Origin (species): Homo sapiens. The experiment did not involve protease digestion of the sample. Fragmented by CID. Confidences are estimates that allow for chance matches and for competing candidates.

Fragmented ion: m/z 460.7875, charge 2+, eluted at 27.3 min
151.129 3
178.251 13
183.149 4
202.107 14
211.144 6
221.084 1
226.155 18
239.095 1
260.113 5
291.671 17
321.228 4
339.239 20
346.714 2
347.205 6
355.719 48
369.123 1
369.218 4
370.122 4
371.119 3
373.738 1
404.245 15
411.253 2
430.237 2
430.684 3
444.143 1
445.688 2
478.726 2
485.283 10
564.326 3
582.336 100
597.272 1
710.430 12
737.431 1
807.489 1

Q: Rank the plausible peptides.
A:
  LPKPPGRGV (0.99)

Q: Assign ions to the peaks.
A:
m/z 183.149: a2
m/z 211.144: b2
m/z 226.155: PK internal
m/z 291.671: y6++
m/z 321.228: b3-H2O
m/z 339.239: b3
m/z 347.205: y7-NH3++
m/z 355.719: y7++
m/z 373.738: b7++
m/z 404.245: y8++
m/z 485.283: y5
m/z 582.336: y6
m/z 710.430: y7
m/z 807.489: y8

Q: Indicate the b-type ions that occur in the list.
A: b2, b3 and b7.

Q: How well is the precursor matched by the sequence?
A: Calculated m/z: 460.7874; error: +0.1 ppm.